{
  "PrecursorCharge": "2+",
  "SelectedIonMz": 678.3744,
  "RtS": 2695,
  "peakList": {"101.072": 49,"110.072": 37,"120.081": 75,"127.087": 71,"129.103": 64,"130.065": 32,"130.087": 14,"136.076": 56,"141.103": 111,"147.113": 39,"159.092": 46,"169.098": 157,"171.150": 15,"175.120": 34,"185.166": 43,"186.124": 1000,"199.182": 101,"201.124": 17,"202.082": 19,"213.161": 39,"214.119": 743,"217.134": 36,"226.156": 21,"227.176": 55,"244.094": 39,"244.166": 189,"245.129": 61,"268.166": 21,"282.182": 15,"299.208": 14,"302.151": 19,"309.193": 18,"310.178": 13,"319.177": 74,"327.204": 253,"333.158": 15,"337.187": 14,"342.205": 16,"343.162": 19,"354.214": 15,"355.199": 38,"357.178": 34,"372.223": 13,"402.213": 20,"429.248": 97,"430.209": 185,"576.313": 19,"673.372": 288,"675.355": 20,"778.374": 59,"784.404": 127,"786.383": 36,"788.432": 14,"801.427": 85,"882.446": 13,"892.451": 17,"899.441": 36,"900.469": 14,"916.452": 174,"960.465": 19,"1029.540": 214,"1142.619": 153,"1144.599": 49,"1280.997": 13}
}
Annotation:
147.113,y1 +K
244.166,y2 +P
372.223,y3 +Q
429.248,y4 +G
576.313,y5 +F
673.372,y6 +P
337.187,y6++
801.427,y7 +Q
916.452,y8 +D
1029.540,y9 +L
1142.619,y10 +I
214.119,b2 +NV
327.204,b3 +I
129.103,y1-H2O
130.087,y1-NH3
226.156,y2-H2O
354.214,y3-H2O
355.199,y3-NH3
784.404,y7-NH3
309.193,b3-H2O
310.178,b3-NH3
186.124,a2
299.208,a3
185.166,int. VI-CO
199.182,int. IL-CO
213.161,int. VI
217.134,int. PF-CO
227.176,int. IL
244.094,int. DQ
245.129,int. PF
302.151,int. PFG
333.158,int. FGQ
342.205,int. ILD
357.178,int. LDQ
430.209,int. QPFG
101.072,Imm-Q
120.081,Imm-F
Potential peptides:
#1 NVILDQPFGQPK (99%)
Chemical formula: C62H98N16O18
Calculated monoisotopic mass: 1354.7245 Da
Matched intensity: 81%
Cleavages seen: 10 of 11
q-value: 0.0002
Protein: 60 kDa heat shock protein, mitochondrial (hspA, Q54J97)
Residues: 54-65
Protein's organism: Dictyostelium discoideum
Precursor neutral mass: 1354.734 Da
Residues whose order the peaks leave open: N1-V2

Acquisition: The sample is from Dictyostelium discoideum. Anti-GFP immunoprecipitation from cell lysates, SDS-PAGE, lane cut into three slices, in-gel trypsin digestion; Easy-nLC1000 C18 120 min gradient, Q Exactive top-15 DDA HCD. The digestion used trypsin. The fragmentation method was HCD, and the measurements were made on Q Exactive.